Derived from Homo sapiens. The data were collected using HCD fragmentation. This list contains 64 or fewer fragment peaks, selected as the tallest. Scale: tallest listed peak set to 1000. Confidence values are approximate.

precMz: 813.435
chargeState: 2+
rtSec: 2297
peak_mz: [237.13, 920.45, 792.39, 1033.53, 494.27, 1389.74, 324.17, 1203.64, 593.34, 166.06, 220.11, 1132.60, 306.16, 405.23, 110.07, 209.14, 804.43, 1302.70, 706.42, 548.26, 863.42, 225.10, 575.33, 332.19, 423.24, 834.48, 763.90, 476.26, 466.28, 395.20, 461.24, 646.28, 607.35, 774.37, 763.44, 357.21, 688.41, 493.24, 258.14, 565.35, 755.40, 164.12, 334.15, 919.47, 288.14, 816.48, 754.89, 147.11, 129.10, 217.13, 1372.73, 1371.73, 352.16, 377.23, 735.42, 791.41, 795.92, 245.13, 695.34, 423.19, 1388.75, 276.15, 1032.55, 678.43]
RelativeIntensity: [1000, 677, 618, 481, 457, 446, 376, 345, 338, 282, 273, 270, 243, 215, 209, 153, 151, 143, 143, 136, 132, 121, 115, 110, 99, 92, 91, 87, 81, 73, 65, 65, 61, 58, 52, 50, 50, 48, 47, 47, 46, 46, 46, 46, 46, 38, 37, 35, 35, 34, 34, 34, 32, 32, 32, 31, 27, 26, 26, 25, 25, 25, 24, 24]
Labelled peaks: 147.11: y1; 332.19: y3; 461.24: y4; 548.26: y5; 695.34: y6; 792.39: y7; 863.42: y8; 920.45: y9; 1033.53: y10; 1132.60: y11; 1203.64: y12; 1302.70: y13; 1389.74: y14; 763.90: y15^2+; 237.13: b2; 324.17: b3; 494.27: b5; 593.34: b6; 706.42: b7; 763.44: b8; 834.48: b9; 466.28: b10^2+; 129.10: y1-H2O; 258.14: y2-NH3; 1371.73: y14-H2O; 754.89: y15-H2O^2+; 306.16: b3-H2O; 405.23: b4-H2O; 476.26: b5-H2O; 575.33: b6-H2O; 688.41: b7-H2O; 816.48: b9-H2O; 209.14: a2; 565.35: a6; 678.43: a7; 804.43: parent-H2O^2+; 217.13: internal-PF-CO; 225.10: internal-HS; 245.13: internal-PF; 357.21: internal-SVAV; 646.28: internal-PFSQ[Deamidated]GQ; 110.07: H immonium; 1372.73: y14-H2O M+1
Putative peptide: VHSVAVIGAPFSQ[Deamidated]GQK (prob. 95%)
Modified residues: deamidation on Q13
Elemental formula: C73H116N20O22
Calculated monoisotopic mass: 1624.8573 Da
Share of listed intensity explained: 85%
Taxon: Homo sapiens
Observed mass: 1624.855 Da
Stretches of unproven order: G14-Q15